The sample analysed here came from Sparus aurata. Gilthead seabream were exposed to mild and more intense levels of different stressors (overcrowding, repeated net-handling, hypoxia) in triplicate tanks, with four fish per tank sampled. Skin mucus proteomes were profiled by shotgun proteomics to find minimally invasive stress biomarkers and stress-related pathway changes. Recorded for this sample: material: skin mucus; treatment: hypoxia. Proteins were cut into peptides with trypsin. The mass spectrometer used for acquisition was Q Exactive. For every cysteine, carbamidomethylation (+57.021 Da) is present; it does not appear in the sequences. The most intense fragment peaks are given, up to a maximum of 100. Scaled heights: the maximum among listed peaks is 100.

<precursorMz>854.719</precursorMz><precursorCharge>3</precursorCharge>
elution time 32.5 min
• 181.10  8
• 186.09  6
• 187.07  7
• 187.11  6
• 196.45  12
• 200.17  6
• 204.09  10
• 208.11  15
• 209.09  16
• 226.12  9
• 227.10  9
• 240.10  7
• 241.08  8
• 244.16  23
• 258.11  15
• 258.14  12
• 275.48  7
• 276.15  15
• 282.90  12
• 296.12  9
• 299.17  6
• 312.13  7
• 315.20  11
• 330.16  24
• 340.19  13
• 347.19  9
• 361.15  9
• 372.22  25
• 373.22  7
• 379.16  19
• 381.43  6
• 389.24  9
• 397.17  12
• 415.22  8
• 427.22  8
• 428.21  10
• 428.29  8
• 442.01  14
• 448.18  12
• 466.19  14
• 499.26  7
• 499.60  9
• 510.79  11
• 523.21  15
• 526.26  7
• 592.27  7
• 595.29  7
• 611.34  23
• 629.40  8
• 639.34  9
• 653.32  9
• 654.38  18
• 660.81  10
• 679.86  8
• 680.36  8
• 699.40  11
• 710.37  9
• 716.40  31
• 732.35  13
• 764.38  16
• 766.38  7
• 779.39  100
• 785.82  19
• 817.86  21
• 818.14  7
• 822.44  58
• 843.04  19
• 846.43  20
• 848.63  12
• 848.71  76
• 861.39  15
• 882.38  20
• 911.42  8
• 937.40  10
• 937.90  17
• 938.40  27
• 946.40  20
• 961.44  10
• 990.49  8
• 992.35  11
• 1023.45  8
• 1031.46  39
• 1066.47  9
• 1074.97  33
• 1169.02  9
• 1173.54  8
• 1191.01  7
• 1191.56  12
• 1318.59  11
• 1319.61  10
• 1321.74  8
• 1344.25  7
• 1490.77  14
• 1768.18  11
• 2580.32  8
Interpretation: QPSTSGLQEGEEESNKEEQQAEK
Match probability: 0.99
Lower-ranked matches: none
Chemical formula: C102H164N30O47
Share of listed intensity explained: 35%
Bonds covered: 11 of 22
From protein: Death domain-associated protein 6 (daxx, A0A671TGF5)
Taxon: Sparus aurata
Precursor neutral mass: 2561.135 Da
Order not shown by the fragments: Q1-P2, S3-T4, G6-L7, G10-E12, E13-K16, E18-Q20, E22-K23
Labelled peaks:
mz,ion
208.11,b2-H2O
209.09,b2-NH3
226.12,b2
258.14,y2-H2O
276.15,y2
296.12,b3-NH3
299.17,internal-GLQ
330.16,y3-NH3
347.19,y3
397.17,b4-NH3
428.21,internal-GLQE
653.32,b7-H2O
732.35,y6
817.86,y14++
848.71,p-H2O+++
861.39,y7
882.38,y15++
937.40,y16-H2O++
937.90,y16-NH3++
938.40,y16-NH3++ isotope
946.40,y16++
1031.46,y18++
1066.47,y19-NH3++
1074.97,y19++
1169.02,y21++
1173.54,y10-NH3
1319.61,y11